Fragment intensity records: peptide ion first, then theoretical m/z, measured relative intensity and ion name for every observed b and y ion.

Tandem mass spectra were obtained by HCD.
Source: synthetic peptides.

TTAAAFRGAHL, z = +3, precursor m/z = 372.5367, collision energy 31
132.102;0.243 y1,
203.103;0.394 b2,
269.161;0.637 y2,
386.217;0.337 y7++,
397.219;0.124 y4,
421.735;0.800 y8++,
457.254;0.621 y9++,
507.778;0.132 y10++,
553.320;0.207 y5,
700.389;0.614 y6,
771.426;1.000 y7,
842.463;0.912 y8,
913.500;0.239 y9

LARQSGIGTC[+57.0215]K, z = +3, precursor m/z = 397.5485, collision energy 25
147.113;0.027 y1,
185.128;0.031 b2,
204.599;0.014 y3++,
233.110;0.049 y4++,
235.148;0.019 b4++,
278.664;0.019 b5++,
289.652;0.066 y5++,
307.143;0.141 y2,
307.174;0.087 b6++,
318.163;0.002 y6++,
361.679;0.003 y7++,
363.716;0.015 b7++,
408.191;0.082 y3,
442.751;0.001 b9++,
465.213;1.000 y4,
469.288;0.038 b4,
503.759;0.212 y9++,
522.766;0.004 b10++,
539.277;0.671 y10++,
556.320;0.040 b5,
578.297;0.123 y5,
613.342;0.713 b6,
635.318;0.064 y6,
722.350;0.015 y7,
726.426;0.037 b7,
783.447;0.004 b8,
850.409;0.002 y8,
884.495;0.002 b9

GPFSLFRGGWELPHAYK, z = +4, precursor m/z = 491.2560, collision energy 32
147.113;0.143 y1,
155.081;0.559 b2,
259.640;0.045 y4++,
302.150;0.062 b3,
308.166;0.420 y5++,
310.176;0.121 y2,
364.708;0.062 y6++,
381.213;0.278 y3,
429.229;0.012 y7++,
460.243;0.009 b9++,
487.586;0.047 y12+++,
502.266;0.010 b5,
518.272;0.234 y4,
525.281;0.076 y13+++,
553.283;0.056 b10++,
554.291;0.168 y14+++,
603.314;0.075 y15+++,
615.325;1.000 y5,
617.804;0.012 b11++,
649.334;0.013 b6,
657.341;0.047 y11++,
722.872;0.015 b13++,
728.409;0.148 y6,
730.875;0.310 y12++,
787.417;0.397 y13++,
830.933;0.554 y14++,
857.452;0.075 y7,
1105.558;0.009 b10,
1234.600;0.009 b11

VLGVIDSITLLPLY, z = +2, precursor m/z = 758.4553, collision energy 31
182.081;0.595 y1,
213.160;0.149 b2,
270.181;0.110 b3,
295.165;0.206 y2,
392.218;1.000 y3,
505.302;0.101 y4,
684.393;0.044 b7,
797.477;0.046 b8,
898.524;0.109 b9,
1011.608;0.119 b10,
1034.577;0.082 y9,
1124.693;0.036 b11,
1147.661;0.082 y10,
1334.829;0.042 b13

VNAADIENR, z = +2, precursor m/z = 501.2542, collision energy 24
175.119;0.019 y1,
214.119;0.747 b2,
266.148;0.005 y4++,
285.156;0.389 b3,
289.162;0.094 y2,
323.661;0.004 y5++,
356.193;0.078 b4,
359.180;0.008 y6++,
394.698;0.039 y7++,
418.204;0.222 y3,
451.720;0.125 y8++,
471.220;0.044 b5,
531.289;0.268 y4,
584.304;0.016 b6,
646.315;0.815 y5,
713.346;0.007 b7,
717.353;0.632 y6,
788.390;1.000 y7,
827.389;0.001 b8,
902.433;0.239 y8

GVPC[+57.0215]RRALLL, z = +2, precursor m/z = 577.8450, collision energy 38
132.102;0.543 y1,
157.097;0.419 b2,
245.186;0.377 y2,
363.695;0.257 b6++,
455.756;0.359 b8++,
499.800;1.000 y8++,
512.298;0.180 b9++,
549.334;0.151 y9++,
570.282;0.193 b5,
585.408;0.182 y5

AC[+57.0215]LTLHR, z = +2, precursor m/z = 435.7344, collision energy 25
175.119;0.175 y1,
232.075;0.652 b2,
312.178;0.125 y2,
320.200;0.093 y5++,
345.159;0.101 b3,
400.216;0.537 y6++,
425.262;0.247 y3,
446.207;0.031 b4,
526.310;0.680 y4,
639.394;1.000 y5,
696.350;0.027 b6